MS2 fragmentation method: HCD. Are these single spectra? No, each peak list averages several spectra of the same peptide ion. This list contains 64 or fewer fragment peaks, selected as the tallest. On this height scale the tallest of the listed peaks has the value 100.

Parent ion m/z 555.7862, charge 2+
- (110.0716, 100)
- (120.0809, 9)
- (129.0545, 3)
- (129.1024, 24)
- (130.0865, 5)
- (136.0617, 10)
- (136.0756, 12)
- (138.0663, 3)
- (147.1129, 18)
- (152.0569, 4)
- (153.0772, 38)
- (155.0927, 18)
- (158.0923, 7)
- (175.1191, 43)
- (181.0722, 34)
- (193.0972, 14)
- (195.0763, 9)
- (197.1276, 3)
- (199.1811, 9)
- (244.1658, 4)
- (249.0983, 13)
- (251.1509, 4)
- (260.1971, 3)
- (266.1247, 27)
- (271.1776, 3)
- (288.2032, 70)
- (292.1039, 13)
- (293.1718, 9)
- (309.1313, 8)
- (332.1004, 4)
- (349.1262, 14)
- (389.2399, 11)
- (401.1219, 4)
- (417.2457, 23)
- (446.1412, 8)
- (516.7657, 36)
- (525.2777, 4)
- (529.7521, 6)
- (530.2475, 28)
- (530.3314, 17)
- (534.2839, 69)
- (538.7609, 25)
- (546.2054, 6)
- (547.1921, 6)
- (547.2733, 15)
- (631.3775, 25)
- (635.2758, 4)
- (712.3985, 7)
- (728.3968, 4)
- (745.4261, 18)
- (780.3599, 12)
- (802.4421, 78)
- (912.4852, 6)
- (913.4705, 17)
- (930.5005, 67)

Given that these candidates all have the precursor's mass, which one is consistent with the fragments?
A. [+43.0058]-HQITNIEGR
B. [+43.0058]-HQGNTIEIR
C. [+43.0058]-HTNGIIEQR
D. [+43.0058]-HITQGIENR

Best fit: B

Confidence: very strong
Peak labels: y1 (175.1191), y2 (288.2032), y3 (417.2457), y4 (530.3314), y5 (631.3775), y6 (745.4261), y7 (802.4421), y8 (930.5005), b1 (181.0722), b2 (309.1313), y1-NH3 (158.0923), y2-NH3 (271.1776), y6-NH3 (728.3968), y8-H2O (912.4852), y8-NH3 (913.4705), b2-NH3 (292.1039), b3-NH3 (349.1262), a1 (153.0772), precursor-NH3^2 (547.2733), immonium H (110.0716)